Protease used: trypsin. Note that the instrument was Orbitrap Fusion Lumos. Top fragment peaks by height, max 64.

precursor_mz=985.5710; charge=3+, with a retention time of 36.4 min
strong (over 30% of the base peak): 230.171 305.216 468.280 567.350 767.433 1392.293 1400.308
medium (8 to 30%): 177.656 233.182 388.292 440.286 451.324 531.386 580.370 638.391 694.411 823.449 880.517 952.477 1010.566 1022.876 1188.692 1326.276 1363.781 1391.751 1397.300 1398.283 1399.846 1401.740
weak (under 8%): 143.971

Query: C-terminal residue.
Lysine, symbol K.

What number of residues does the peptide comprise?
14 amino acid residues.

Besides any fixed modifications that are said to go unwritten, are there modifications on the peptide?
Yes, this peptide carries a TMTpro tag on the N-terminus, a TMTpro tag on K7, a TMTpro tag on K9 and a TMTpro tag on K14.

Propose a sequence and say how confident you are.
1) [+304.2071]-YVAEIEK[+304.2071]EK[+304.2071]EENEK[+304.2071] 99%

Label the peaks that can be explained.
* 451.32 = y1+
* 580.37 = y2+
* 694.41 = y3+
* 823.45 = y4+
* 468.28 = b1+
* 567.35 = b2+
* 638.39 = b3+
* 767.43 = b4+
* 880.52 = b5+
* 440.29 = a1+
* 305.22 = whole tag